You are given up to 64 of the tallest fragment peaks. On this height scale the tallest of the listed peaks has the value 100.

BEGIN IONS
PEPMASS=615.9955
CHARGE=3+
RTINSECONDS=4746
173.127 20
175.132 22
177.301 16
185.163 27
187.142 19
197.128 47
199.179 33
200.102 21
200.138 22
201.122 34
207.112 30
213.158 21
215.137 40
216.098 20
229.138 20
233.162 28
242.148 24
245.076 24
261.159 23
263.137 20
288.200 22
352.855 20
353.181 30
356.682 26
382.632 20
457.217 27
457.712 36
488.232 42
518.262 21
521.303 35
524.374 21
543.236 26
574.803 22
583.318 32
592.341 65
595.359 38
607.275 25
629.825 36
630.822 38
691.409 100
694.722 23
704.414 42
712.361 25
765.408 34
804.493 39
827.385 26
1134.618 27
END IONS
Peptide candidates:
  (+57.02)-VQGGALEDSQLVAGVAFK: very low
Labelled peaks:
- int. GAL, 242.15
- y5++, 261.16
- y5, 521.30
- b6, 583.32
- y6, 592.34
- y7, 691.41
- b7, 712.36
- y8, 804.49
- b8, 827.39
- y11, 1134.62

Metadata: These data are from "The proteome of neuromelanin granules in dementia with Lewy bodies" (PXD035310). Material from Homo sapiens was analysed. Protease used: trypsin. Instrument: Orbitrap Fusion Lumos; fragmentation: HCD.